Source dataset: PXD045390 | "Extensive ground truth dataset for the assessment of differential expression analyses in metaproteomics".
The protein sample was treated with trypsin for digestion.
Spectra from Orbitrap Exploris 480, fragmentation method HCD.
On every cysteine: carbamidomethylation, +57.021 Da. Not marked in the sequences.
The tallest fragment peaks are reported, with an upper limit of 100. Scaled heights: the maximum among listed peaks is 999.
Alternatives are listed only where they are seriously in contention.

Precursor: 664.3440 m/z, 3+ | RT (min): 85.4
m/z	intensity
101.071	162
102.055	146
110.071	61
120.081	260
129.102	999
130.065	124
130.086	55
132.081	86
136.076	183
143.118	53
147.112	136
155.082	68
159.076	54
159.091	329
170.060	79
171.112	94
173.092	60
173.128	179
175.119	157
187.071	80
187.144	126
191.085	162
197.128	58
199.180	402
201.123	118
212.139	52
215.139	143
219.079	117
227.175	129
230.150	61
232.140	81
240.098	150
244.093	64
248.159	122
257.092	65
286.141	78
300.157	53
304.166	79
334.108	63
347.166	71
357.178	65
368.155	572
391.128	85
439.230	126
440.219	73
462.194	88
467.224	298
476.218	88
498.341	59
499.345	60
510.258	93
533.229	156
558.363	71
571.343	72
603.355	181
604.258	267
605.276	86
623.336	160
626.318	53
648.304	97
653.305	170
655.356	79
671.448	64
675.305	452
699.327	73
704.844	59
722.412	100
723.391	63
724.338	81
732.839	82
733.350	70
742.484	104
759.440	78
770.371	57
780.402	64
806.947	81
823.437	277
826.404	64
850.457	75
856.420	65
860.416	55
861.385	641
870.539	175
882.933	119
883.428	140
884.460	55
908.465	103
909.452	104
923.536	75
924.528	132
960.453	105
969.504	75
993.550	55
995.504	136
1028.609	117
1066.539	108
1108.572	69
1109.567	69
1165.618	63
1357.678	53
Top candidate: LIGNGHAYVASGEVLFDTK
Confidence: high
Formula: C90H139N23O28
Theoretical neutral mass: 1990.0160 Da
Backbone bonds with an ion: 10 of 18
Order taken from the database: G3-Y8, G12-E13, F16-D17
Fragment matches:
147.112 y1
248.159 y2
510.258 y4
623.336 y5
722.412 y6
908.465 y8
995.504 y9
1066.539 y10
1165.618 y11
882.933 y17^2+
227.175 b2
826.404 b8
129.102 y1-18
130.086 y1-17
230.150 y2-18
173.092 y3-18^2+
626.318 b13-18^2+
199.180 a2
102.055 imm E
110.071 imm H
120.081 imm F
136.076 imm Y
883.428 y17^2+ iso1